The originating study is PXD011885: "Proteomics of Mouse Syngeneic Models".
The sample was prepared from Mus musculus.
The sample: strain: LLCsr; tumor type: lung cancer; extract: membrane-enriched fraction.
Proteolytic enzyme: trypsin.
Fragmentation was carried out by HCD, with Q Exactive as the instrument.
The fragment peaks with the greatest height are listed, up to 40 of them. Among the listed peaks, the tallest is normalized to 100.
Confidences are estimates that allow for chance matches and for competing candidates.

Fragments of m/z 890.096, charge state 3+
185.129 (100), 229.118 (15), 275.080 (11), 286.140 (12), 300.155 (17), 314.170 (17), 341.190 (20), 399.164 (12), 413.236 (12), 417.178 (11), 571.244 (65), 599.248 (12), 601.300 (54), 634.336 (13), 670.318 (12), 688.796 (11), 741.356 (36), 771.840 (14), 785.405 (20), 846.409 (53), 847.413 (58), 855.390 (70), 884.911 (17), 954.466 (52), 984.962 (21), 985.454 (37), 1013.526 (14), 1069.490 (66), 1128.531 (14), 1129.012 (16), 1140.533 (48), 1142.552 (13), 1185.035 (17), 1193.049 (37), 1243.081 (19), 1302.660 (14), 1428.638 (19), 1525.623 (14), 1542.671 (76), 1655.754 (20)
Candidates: {"LAVEGMVAELINC(cam)QADVNAVDDHGK": "very high"}
Modifications: carbamidomethylation on C13 | Share of listed intensity explained: 75% | Protein: Neurogenic locus notch homolog protein 2 (Notch2, O35516) | Position in protein: 1955-1979 | Taxon: Mus musculus | Measured neutral mass: 2667.266 Da | Stretches of unproven order: L1-A2, G5-M6, A8-E9, C13-Q14, H23-K25
Assignments:
* 185.129 = b2+
* 229.118 = internal VE
* 275.080 = internal NC(cam)
* 286.140 = internal VEG
* 300.155 = internal AVE
* 314.170 = internal AEL
* 341.190 = y3+
* 413.236 = b4+
* 417.178 = internal VEGM
* 571.244 = y5+
* 601.300 = b6+
* 670.318 = y6+
* 741.356 = y7+
* 771.840 = y14++
* 855.390 = y8+
* 884.911 = y16++
* 954.466 = y9+
* 984.962 = y18++
* 1013.526 = b10+
* 1069.490 = y10+
* 1128.531 = y21++
* 1140.533 = y11+
* 1193.049 = y22++
* 1428.638 = y13+
* 1525.623 = y14-NH3+
* 1542.671 = y14+
* 1655.754 = y15+